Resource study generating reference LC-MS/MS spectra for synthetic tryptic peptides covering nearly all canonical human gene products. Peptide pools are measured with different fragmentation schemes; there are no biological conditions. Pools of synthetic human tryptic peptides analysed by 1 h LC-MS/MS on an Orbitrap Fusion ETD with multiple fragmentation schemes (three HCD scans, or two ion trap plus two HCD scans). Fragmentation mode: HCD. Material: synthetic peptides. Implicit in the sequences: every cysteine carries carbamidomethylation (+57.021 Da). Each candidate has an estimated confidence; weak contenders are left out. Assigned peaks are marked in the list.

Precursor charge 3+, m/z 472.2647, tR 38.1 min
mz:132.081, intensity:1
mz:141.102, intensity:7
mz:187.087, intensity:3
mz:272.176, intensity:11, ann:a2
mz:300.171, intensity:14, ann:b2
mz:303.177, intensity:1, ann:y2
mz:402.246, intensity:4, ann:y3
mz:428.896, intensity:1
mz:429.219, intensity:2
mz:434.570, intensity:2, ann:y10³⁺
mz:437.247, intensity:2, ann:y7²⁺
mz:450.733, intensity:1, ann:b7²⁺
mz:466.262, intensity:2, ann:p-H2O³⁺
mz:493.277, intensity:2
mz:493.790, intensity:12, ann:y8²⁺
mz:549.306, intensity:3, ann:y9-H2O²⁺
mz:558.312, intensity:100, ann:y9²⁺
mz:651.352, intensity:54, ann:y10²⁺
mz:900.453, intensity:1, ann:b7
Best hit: LWELRDSIVQR 0.99
Chemical formula: C63H103N19O18
Precursor error: -0.4 ppm
Intensity explained: 93%
Backbone bonds with an ion: 7 of 10
Observed mass: 1413.772 Da